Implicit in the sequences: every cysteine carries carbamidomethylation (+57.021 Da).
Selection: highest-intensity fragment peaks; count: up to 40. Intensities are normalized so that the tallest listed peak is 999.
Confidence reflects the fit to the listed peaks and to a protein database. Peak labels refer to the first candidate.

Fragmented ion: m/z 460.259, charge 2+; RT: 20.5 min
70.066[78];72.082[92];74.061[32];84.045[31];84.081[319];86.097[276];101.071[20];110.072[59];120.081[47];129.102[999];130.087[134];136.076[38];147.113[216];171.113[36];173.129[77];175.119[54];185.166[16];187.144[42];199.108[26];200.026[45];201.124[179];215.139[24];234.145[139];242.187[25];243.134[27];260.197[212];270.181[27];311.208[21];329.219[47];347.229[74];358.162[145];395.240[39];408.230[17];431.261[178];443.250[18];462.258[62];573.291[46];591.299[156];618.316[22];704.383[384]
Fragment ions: {"84.045": "imm(E-H2O)", "84.081": "imm(K-NH3)", "86.097": "imm(L/I)", "129.102": "y1-H2O", "130.087": "y1-NH3", "147.113": "y1", "199.108": "b2-NH3", "234.145": "y2", "311.208": "b3-H2O", "329.219": "b3", "347.229": "y3", "358.162": "int(IED)", "408.230": "y7-NH3++", "462.258": "y4", "573.291": "b5", "591.299": "y5", "704.383": "y6"}
Interpretation: SKIEDLSK, probability 0.99
Mods: none | Neutral mass: 918.503 Da | Stretches of unproven order: S1-K2

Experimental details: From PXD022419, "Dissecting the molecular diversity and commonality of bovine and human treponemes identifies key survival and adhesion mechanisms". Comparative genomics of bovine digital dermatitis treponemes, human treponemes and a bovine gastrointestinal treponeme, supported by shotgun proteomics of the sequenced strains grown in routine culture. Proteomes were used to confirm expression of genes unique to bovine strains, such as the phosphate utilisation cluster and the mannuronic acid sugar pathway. Conditions of this sample: organism: Treponema phagedenis; material: cell pellet. The protein sample was treated with trypsin for digestion. Spectra were acquired on Q Exactive.